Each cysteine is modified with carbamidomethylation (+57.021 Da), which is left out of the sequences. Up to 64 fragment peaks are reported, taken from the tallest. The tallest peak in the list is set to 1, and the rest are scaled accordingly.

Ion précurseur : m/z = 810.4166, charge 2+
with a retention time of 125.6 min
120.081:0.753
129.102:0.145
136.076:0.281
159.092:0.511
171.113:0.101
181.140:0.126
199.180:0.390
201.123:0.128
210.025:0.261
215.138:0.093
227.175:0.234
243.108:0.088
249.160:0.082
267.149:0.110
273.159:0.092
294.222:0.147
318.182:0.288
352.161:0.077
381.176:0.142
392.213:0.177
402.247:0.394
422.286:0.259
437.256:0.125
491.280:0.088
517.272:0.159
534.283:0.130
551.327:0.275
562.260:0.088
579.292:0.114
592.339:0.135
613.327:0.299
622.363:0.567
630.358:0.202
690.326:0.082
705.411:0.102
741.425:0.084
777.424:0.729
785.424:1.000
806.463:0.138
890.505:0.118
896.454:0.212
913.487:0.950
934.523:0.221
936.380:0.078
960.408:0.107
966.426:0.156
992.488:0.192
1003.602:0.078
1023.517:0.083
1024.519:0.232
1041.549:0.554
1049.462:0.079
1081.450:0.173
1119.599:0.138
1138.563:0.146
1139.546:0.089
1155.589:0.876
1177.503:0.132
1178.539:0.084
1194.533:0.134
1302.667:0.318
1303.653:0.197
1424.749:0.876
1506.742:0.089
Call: IGFFNQQYAEQLR(+6)
Reliability: near certain, 99%
Other contenders: none
Chemical formula: C68[13C]6H108N20O21; Calculated mass: 1618.8199 Da; Error: -0.8 ppm; Observed mass: 1618.819 Da; Order taken from the database: none
Peak labels:
181.14 → y1
294.22 → y2
422.29 → y3
551.33 → y4
622.36 → y5
785.42 → y6
913.49 → y7
1041.55 → y8
1155.59 → y9
1302.67 → y10
1506.74 → y12
171.11 → b2
318.18 → b3
579.29 → b5
896.45 → y7-NH3
1023.52 → y8-H2O
1024.52 → y8-NH3
1138.56 → y9-NH3
562.26 → b5-NH3
690.33 → b6-NH3
243.11 → internal NQ
120.08 → Imm-F
136.08 → Imm-Y

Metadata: Species of origin: Homo sapiens. Sample details: strain: HEK293T; material: cells; extract: FLAG pull-down of PP7-tagged RNA. Peptides were generated by digestion with trypsin. Data were collected with HCD fragmentation on Orbitrap Fusion.